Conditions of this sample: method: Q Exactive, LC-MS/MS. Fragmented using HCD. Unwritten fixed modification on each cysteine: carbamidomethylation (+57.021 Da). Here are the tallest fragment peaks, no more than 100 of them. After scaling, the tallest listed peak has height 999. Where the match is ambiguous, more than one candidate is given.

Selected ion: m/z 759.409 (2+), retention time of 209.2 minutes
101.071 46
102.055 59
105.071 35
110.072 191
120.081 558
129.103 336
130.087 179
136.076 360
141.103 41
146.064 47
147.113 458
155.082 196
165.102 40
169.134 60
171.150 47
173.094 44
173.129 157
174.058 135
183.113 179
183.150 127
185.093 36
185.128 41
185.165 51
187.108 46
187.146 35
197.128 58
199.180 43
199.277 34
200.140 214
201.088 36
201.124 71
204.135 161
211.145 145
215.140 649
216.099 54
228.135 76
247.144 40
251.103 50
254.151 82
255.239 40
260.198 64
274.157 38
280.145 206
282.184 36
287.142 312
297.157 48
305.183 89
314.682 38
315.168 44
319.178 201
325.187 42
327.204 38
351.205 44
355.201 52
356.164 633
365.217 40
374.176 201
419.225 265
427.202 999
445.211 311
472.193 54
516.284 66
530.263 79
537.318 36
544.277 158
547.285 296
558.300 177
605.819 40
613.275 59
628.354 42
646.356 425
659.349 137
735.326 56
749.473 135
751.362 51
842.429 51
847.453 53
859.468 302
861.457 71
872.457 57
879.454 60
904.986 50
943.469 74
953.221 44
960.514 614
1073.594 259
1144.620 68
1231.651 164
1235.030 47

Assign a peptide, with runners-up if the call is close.
(ac)-MLSAITNVVQNTGK 0.99

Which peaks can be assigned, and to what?
427.202 -> b4-H2O, 215.140 -> int IT, 356.164 -> b3-H2O, 960.514 -> y9, 147.113 -> y1, 646.356 -> y6, 129.103 -> y1-H2O, 287.142 -> b2, 445.211 -> b4, 859.468 -> y8, 547.285 -> y5, 419.225 -> y4, 1073.594 -> y10, 200.140 -> int VQ-CO, 374.176 -> b3, 183.113 -> int LS-H2O, 130.087 -> y1-NH3, 558.300 -> b5, 1231.651 -> y12, 204.135 -> y2, 173.129 -> int LS-CO, 659.349 -> b6, 174.058 -> b1, 305.183 -> y3, 530.263 -> y5-NH3, 228.135 -> int VQ, 201.124 -> int LS, 1144.620 -> y11, 197.128 -> int IT-H2O, 872.457 -> b8, 216.099 -> int TN, 842.429 -> y8-NH3, 297.157 -> int TNV-H2O, 146.064 -> a1, 101.071 -> imm Q, 187.108 -> y2-NH3, 315.168 -> int TNV, 628.354 -> y6-H2O, 185.128 -> int AI, 327.204 -> int VVQ, 187.146 -> int IT-CO

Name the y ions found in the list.
y1, y2, y3, y4, y5, y6, y8, y9, y10, y11 and y12.

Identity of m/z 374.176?
The ion at m/z 374.176 is b3, corresponding to the first 3 residues (MLS), charge 1+.

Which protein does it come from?
Protein NOXP20 (FAM114A1, Q8IWE2), residues 208 to 221.

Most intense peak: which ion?
At m/z 427.202: b4-H2O, corresponding to the first 4 residues (MLSA), charge 1+ after loss of water.